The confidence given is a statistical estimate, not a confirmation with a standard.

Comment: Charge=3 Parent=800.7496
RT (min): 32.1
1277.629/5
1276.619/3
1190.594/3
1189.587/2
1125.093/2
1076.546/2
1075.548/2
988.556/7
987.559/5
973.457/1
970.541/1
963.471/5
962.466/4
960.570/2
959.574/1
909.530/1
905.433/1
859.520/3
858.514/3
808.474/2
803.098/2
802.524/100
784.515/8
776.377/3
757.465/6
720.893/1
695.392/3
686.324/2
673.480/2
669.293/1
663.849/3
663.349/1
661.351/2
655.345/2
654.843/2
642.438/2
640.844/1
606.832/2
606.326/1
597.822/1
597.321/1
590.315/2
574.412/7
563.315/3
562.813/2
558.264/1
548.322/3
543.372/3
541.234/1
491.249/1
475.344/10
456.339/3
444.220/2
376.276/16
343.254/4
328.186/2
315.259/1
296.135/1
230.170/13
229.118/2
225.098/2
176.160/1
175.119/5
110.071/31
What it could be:
* [+229.1629]-LISVDTEHSNIYLQNGPDR (confident)
Mods: a TMT 6/10/11-plex tag on the N-terminus | Molecular formula: C101[13C]4H167N28[15N]O35 | Precursor error: -0.6 ppm | Intensity explained: 35% | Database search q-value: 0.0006 | From protein: Ceruloplasmin (CP, P00450) | Residues: 44-62 | Taxon: Homo sapiens | Neutral mass: 2399.227 Da
Peak labels: 175.12 y1, 444.22 y4, 558.26 y5, 686.32 y6, 962.47 y8, 1075.55 y9, 1189.59 y10, 1276.62 y11, 343.25 b1, 456.34 b2, 543.37 b3, 642.44 b4, 757.47 b5, 858.51 b6, 987.56 b7, 562.81 b8++, 606.33 b9++, 663.35 b10++, 541.23 y5-NH3, 669.29 y6-NH3, 597.32 b9-H2O++, 315.26 a1, 110.07 imm(H), 230.17 cleaved tag, 597.82 b9-H2O++ 13C, 606.83 b9++ 13C, 859.52 b6 13C, 963.47 y8 13C, 1076.55 y9 13C

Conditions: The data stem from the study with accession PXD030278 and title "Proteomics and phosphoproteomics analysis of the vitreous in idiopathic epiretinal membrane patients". The specimen is from Homo sapiens. Proteolysis was carried out with trypsin. Instrument = Orbitrap Exploris 480; fragmentation = HCD.